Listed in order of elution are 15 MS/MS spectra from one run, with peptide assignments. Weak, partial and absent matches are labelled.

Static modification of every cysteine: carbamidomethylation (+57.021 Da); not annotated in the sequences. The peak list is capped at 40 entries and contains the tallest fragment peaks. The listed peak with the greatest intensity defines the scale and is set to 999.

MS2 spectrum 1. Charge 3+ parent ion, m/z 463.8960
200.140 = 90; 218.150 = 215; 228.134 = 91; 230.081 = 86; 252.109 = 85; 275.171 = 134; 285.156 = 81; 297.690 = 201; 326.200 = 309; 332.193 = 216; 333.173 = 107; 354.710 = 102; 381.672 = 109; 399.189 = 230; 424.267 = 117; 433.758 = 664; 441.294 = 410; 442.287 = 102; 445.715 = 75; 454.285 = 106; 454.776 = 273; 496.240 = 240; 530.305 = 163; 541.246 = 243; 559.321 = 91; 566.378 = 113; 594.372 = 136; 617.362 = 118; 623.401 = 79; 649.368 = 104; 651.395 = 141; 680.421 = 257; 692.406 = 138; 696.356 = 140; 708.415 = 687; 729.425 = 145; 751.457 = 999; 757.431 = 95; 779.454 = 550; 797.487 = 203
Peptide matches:
* HNGTGGK(+42.01)SIYGEK - fairly high
Modifications: acetylation on K7
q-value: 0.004
Taxon: Homo sapiens
Order taken from the database: H1-N2, G3-K7, S8-I9, G11-K13
Identified fragments: 333.173 [y3+] | 496.240 [y4+] | 696.356 [y6+] | 252.109 [b2+]

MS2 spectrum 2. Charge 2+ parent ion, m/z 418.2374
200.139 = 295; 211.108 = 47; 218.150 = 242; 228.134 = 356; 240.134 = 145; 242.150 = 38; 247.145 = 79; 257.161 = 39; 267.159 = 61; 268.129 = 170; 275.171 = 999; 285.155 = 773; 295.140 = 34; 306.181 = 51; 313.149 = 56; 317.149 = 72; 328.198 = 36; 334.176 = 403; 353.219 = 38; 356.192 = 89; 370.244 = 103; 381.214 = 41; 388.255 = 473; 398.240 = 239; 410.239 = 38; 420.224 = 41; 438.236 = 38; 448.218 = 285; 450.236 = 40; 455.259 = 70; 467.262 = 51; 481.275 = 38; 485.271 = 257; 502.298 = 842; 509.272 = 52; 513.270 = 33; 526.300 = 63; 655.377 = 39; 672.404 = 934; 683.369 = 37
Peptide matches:
* YK(+42.01)NIGAK - high
Modifications: acetylation on K2
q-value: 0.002
Taxon: Homo sapiens
Order taken from the database: A6-K7
Identified fragments: 218.150 [y2+] | 275.171 [y3+] | 388.255 [y4+] | 502.298 [y5+] | 672.404 [y6+] | 334.176 [b2+] | 448.218 [b3+] | 200.139 [y2-H2O+] | 257.161 [y3-H2O+] | 370.244 [y4-H2O+] | 485.271 [y5-NH3+] | 655.377 [y6-NH3+] | 317.149 [b2-NH3+] | 306.181 [a2+] | 420.224 [a3+] | 228.134 [NI internal] | 242.150 [IGA internal] | 285.155 [K(+42.01)N internal] | 356.192 [NIGA internal] | 398.240 [K(+42.01)NI internal] | 455.259 [K(+42.01)NIG internal]

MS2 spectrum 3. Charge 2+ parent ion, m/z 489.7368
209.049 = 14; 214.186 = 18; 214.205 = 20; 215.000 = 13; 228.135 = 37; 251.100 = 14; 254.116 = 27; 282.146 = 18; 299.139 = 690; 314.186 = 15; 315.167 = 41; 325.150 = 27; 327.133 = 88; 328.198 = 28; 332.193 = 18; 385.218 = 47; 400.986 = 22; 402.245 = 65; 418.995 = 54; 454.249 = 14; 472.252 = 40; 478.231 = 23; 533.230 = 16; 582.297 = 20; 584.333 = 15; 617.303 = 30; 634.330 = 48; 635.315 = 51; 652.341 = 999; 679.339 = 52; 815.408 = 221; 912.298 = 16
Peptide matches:
* YYYSGK(+42.01)R - fairly high
Modifications: acetylation on K6
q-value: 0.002
Taxon: Homo sapiens
Order taken from the database: Y3-S4, G5-R7
Identified fragments: 402.245 [y3+] | 652.341 [y5+] | 815.408 [y6+] | 327.133 [b2+] | 328.198 [y2-NH3+] | 385.218 [y3-NH3+] | 472.252 [y4-NH3+] | 634.330 [y5-H2O+] | 635.315 [y5-NH3+] | 299.139 [a2+] | 228.135 [GK(+42.01) internal] | 315.167 [SGK(+42.01) internal] | 478.231 [YSGK(+42.01) internal]

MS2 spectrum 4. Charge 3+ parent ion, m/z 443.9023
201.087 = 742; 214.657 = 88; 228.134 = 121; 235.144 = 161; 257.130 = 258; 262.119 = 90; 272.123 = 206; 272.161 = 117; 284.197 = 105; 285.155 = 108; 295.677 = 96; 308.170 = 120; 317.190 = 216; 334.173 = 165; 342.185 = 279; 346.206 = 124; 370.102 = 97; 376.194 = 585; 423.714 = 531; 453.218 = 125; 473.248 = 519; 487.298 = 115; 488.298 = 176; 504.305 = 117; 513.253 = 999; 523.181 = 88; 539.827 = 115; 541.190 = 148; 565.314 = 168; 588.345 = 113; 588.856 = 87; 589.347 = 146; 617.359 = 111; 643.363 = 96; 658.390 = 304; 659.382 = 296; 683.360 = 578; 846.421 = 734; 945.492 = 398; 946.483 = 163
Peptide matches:
* AEAIVYK(+42.01)HGSGR - high
Modifications: acetylation on K7
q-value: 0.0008
Taxon: Homo sapiens
Order taken from the database: A1-E2, G9-R12
Identified fragments: 376.194 [y4+] | 513.253 [y5+] | 257.130 [y5++] | 683.360 [y6+] | 342.185 [y6++] | 846.421 [y7+] | 423.714 [y7++] | 945.492 [y8+] | 473.248 [y8++] | 565.314 [y10++] | 201.087 [b2+] | 272.123 [b3+] | 284.197 [AIV internal] | 308.170 [K(+42.01)H internal] | 334.173 [YK(+42.01) internal]

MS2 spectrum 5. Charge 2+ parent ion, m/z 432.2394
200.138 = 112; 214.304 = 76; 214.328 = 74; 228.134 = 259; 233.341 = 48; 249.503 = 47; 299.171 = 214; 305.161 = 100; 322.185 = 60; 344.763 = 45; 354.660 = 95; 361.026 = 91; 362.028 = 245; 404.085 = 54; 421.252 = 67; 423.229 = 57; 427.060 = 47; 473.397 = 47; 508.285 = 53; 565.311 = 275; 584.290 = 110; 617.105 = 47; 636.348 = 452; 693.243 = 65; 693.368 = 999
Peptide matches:
* K(+42.01)GAGSVFR - high
Modifications: acetylation on K1
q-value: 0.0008
Taxon: Homo sapiens
Order taken from the database: F7-R8
Identified fragments: 322.185 [y2+] | 421.252 [y3+] | 508.285 [y4+] | 565.311 [y5+] | 636.348 [y6+] | 693.368 [y7+] | 228.134 [b2+] | 299.171 [b3+] | 305.161 [y2-NH3+] | 200.138 [a2+] | 423.229 [precursor-H2O++]

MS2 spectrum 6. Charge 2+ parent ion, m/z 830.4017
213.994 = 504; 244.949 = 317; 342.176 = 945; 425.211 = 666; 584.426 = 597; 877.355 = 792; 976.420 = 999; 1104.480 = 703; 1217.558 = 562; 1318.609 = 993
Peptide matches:
* NGK(+42.01)TIQVDNTDAEGR - fairly high
Modifications: acetylation on K3
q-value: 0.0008
Taxon: Homo sapiens
Order taken from the database: N1-K3, D8-R15
Identified fragments: 877.355 [y8+] | 976.420 [y9+] | 1104.480 [y10+] | 1217.558 [y11+] | 1318.609 [y12+] | 342.176 [b3+] | 425.211 [b4-H2O+]

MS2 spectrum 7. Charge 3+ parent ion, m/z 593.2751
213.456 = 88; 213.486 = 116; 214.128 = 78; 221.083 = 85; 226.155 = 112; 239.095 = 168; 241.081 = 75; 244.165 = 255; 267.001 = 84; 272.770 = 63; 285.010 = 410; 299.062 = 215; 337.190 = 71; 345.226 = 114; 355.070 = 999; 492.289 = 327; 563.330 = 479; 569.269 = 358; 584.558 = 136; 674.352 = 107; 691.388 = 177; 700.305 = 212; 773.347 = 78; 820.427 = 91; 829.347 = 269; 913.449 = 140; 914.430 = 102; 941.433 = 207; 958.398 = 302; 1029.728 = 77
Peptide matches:
* RPAEDMEEEQAFK(+42.01)R - high
Modifications: acetylation on K13
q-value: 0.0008
Taxon: Homo sapiens
Order taken from the database: R1-D5, K13-R14
Identified fragments: 345.226 [y2+] | 492.289 [y3+] | 563.330 [y4+] | 691.388 [y5+] | 820.427 [y6+] | 569.269 [b5+] | 700.305 [b6+] | 829.347 [b7+] | 958.398 [b8+] | 674.352 [y5-NH3+]

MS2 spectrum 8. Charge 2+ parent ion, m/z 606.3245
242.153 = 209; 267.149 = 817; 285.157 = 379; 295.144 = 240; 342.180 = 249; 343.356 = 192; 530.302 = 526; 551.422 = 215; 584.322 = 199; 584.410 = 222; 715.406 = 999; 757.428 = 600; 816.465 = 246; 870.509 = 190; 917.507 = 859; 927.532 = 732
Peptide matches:
* FFTTPSK(+42.01)SVR - fairly high
Modifications: acetylation on K7
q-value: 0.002
Taxon: Homo sapiens
Order taken from the database: P5-R10
Identified fragments: 715.406 [y6+] | 816.465 [y7+] | 917.507 [y8+] | 295.144 [b2+] | 267.149 [a2+]

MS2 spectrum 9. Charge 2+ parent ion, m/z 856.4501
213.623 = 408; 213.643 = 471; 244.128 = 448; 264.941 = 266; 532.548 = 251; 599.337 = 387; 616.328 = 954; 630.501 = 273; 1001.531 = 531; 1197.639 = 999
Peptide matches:
* SGVAEAPVGSK(+42.01)APSIDGK - low
Identified fragments: 616.328 [y6+] | 1001.531 [y10+] | 1197.639 [y12+] | 599.337 [y12++] | 244.128 [b3+]

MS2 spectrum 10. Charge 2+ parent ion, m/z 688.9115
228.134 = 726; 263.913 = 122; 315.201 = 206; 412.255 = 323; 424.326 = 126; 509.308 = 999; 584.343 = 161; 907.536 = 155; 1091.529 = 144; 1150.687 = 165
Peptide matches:
* GK(+42.01)LEAIITPPPAK - fairly high
* (+42.01)-GKLEAIITPPPAK - very low
The site of the modification is ambiguous.
Modifications: acetylation on K2
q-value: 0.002
Taxon: Homo sapiens
Order taken from the database: G1-K2, L3-T8, P11-K13
Identified fragments (first sequence): 315.201 [y3+] | 412.255 [y4+] | 509.308 [y5+] | 228.134 [b2+]

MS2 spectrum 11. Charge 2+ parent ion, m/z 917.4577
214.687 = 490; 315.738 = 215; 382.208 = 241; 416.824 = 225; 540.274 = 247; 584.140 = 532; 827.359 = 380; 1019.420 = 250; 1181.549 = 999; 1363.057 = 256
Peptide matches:
* APNK(+42.01)SLPSAVYCIEDK - low
Identified fragments: 827.359 [y6+] | 1181.549 [y10+] | 540.274 [b5+] | 382.208 [PNK(+42.01) internal]

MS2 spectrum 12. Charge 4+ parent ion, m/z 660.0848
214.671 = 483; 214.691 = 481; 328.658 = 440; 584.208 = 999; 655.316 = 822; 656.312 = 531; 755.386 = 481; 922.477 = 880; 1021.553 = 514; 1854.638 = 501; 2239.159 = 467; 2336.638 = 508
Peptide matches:
* YK(+42.01)GQHVPGSPFQFTVGPLGEGGAHK - low
* (+42.01)-YKGQHVPGSPFQFTVGPLGEGGAHK - very low
The site of the modification is ambiguous.
Identified fragments (first sequence): 655.316 [y7+] | 922.477 [y10+] | 1021.553 [y11+] | 656.312 [b5+] | 328.658 [b5++] | 755.386 [b6+]

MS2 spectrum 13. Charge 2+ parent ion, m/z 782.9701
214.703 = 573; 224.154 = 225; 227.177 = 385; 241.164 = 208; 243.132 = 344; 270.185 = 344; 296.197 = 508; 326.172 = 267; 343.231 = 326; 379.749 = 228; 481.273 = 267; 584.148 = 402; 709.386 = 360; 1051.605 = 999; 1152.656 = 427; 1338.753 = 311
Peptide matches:
* IISVTPVK(+42.01)NIDPVK - fairly high
Modifications: acetylation on K8
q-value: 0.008
Taxon: Homo sapiens
Order taken from the database: S3-V4, P6-D11, P12-K14
Identified fragments: 343.231 [y3+] | 1051.605 [y9+] | 1152.656 [y10+] | 1338.753 [y12+] | 227.177 [b2+] | 296.197 [b3-H2O+] | 481.273 [PVK(+42.01)N internal] | 709.386 [PVK(+42.01)NID internal]

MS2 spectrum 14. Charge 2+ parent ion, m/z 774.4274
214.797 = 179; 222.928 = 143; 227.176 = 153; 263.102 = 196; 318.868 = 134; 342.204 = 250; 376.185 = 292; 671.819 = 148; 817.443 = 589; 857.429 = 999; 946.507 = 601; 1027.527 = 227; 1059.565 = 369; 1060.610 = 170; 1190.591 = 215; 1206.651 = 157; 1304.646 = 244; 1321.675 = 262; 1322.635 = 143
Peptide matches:
* LIDFLESGK(+42.01)TNLR - fairly high
Modifications: acetylation on K9
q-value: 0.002
Taxon: Homo sapiens
Order taken from the database: S7-R13
Identified fragments: 817.443 [y7+] | 946.507 [y8+] | 1059.565 [y9+] | 1206.651 [y10+] | 1321.675 [y11+] | 227.176 [b2+] | 342.204 [b3+] | 1304.646 [y11-NH3+] | 857.429 [b8-H2O+] | 1027.527 [b9-H2O+] | 263.102 [DF internal] | 376.185 [IDF internal]

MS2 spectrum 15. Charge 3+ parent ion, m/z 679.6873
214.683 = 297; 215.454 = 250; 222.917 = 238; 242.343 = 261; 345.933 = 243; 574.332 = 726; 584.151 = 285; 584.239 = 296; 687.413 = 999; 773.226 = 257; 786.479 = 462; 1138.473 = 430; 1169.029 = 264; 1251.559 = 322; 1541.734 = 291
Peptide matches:
* APPVDDAEVDELVLQTK(+42.01)R - low
Identified fragments: 574.332 [y4+] | 687.413 [y5+] | 786.479 [y6+] | 1138.473 [b11+] | 1251.559 [b12+]

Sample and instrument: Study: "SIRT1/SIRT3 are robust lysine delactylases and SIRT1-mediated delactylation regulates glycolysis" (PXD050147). The sample derives from Homo sapiens. Cleavage enzyme: trypsin. Fragmentation: HCD; instrument: Q Exactive HF.